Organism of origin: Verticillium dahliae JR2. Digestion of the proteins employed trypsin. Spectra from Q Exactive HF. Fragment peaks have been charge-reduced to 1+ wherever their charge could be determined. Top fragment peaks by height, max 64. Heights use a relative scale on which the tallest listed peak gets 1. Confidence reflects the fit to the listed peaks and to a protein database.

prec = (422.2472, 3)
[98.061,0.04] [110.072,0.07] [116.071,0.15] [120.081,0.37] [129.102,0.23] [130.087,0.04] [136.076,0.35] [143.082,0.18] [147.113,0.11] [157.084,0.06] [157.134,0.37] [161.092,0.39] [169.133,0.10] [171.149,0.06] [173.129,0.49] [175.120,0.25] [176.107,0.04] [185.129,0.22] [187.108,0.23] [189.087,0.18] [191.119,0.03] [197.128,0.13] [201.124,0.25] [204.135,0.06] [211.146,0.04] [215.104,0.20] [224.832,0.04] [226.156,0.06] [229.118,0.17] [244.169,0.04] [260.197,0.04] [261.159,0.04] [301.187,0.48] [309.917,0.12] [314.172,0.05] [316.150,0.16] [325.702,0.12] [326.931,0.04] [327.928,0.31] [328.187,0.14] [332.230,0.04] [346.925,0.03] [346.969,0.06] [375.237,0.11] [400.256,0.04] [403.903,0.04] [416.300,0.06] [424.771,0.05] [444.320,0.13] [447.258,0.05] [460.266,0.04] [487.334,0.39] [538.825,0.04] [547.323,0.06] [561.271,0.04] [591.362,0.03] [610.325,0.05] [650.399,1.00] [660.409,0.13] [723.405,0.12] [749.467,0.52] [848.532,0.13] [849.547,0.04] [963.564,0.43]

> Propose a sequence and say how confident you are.
1. TSLDVVYALKR	near certain

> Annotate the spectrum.
y1 175.120, y3 416.300, y4 487.334, y4++ 244.169, y5 650.399, y5++ 325.702, y6 749.467, y6++ 375.237, y7 848.532, y7++ 424.771, y8 963.564, y9++ 538.825, b2 189.087, a2 161.092, int. AL-CO 157.134, int. SL-CO 173.129, int. AL 185.129, int. DV-CO 187.108, int. SL 201.124, int. DV 215.104, int. LD 229.118, int. DVV 314.172, int. SLD 316.150, int. LDV 328.187, int. VYAL 447.258, immonium Y 136.076

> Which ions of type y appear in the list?
y1, y3, y4, y5, y6, y7, y8 and y9.

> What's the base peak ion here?
m/z 650.399 is due to y5, that is, the last 5 residues (YALKR), charge 1+.

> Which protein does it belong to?
Histone H4 (BJF96_g1698, A0A2J8CDB3), residues 83 to 93.

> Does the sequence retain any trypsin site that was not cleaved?
Missed after K10; count 1.